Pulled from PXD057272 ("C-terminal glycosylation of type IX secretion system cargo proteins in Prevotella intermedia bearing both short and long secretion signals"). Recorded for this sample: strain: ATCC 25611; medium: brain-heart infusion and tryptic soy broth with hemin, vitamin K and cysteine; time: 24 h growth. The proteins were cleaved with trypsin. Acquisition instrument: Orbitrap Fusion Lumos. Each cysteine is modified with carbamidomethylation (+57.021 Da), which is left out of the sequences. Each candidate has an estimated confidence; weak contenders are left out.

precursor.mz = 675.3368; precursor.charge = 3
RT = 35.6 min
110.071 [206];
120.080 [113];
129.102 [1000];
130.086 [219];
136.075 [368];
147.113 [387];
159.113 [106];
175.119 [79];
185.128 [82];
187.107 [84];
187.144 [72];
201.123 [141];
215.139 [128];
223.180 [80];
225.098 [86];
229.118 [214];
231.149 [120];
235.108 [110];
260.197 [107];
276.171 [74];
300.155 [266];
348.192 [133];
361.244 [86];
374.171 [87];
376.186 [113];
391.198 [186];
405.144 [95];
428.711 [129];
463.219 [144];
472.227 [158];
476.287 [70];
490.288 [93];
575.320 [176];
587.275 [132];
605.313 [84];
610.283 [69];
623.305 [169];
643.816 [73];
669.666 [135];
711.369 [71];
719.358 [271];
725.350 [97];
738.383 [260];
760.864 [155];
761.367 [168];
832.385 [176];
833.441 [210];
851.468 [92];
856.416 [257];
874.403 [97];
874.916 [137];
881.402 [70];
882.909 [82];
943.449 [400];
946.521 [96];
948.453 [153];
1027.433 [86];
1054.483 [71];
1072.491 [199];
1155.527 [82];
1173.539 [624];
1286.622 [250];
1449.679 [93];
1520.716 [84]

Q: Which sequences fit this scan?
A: KFDIAYITESHNDETLK
Match confidence: 99%
Alternatives: nothing close

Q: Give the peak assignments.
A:
110.071,H immonium
120.080,F immonium
129.102,y1-H2O
130.086,y1-NH3
136.075,Y immonium
147.113,y1
185.128,internal-IA
187.144,internal-IT-CO
201.123,internal-DI-CO
215.139,internal-IT
225.098,internal-SH
229.118,internal-DI
235.108,internal-AY
260.197,y2
276.171,b2
300.155,internal-DIA
348.192,internal-IAY
361.244,y3
374.171,b3-NH3
376.186,internal-FDI
391.198,b3
428.711,y7(2+)
463.219,y8-H2O(2+)
472.227,y8(2+)
490.288,y4
575.320,b5
587.275,y10(2+)
605.313,y5
643.816,y11(2+)
669.666,prec-NH3(3+)
719.358,y6
725.350,y12(2+)
738.383,b6
760.864,y13(2+)
761.367,y13(2+) iso1
832.385,b14(2+)
851.468,b7
856.416,y7
874.403,b15-NH3(2+)
874.916,y15(2+)
882.909,b15(2+)
943.449,y8
948.453,y16(2+)
1054.483,y9-H2O
1072.491,y9
1155.527,y10-H2O
1173.539,y10
1286.622,y11
1449.679,y12
1520.716,y13
Likely co-fragmented peptide: M[+15.9949]EQLPLPESYK/2 at m/z 675.83, with b3 405.144, y5 623.305, y7 833.441, y8 946.521